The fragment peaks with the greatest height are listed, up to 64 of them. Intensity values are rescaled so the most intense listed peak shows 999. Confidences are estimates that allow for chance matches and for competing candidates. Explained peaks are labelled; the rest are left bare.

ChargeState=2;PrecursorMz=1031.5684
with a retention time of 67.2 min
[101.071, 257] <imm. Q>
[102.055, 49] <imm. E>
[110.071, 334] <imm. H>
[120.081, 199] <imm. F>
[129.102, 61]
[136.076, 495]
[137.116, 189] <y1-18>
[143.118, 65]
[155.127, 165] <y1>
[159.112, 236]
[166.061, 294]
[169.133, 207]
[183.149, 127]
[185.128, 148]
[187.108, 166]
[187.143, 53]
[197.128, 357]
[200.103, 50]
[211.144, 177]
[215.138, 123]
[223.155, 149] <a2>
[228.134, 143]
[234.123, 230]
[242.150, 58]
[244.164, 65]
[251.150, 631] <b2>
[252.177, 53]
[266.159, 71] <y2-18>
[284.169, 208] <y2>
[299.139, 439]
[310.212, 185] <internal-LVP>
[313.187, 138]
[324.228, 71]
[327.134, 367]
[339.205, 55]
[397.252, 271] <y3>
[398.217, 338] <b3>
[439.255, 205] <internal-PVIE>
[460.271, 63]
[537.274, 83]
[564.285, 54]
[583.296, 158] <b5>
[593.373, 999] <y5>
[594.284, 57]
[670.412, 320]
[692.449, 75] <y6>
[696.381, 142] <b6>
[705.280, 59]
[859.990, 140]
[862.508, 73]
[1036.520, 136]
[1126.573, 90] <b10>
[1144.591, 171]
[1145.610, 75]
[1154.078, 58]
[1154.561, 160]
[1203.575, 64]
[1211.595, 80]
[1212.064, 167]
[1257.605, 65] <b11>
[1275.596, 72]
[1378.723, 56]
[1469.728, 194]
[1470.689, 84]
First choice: IHFGQITSNQMLVPVIEK[+8.0142] (prob. 99%)
Modifications: a heavy SILAC label on K18
Molecular formula: C87[13C]6H152N22[15N]2O26S
Monoisotopic mass: 2061.1172 Da
Mass error: +2.4 ppm
Intensity explained: 43%
Backbone bonds with an ion: 11 of 17
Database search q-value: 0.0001
Source protein: WD repeat-containing protein 3 (WDR3, Q9UNX4)
Organism: Homo sapiens
Observed mass: 2061.122 Da
Residues the ladder does not order: I1-H2, G4-Q5, T7-Q10, P14-V15

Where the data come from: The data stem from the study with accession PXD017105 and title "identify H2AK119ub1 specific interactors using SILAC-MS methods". Species: Homo sapiens. Conditions of this sample: strain: HEK293T; material: nuclear extract pull-down; extract: mononucleosome pull-down, in-gel digest; bait: H2AK119ub1 mononucleosome and unmodified H2A mononucleosome mixed. Digestion enzyme: trypsin. Instrument: Q Exactive, HCD.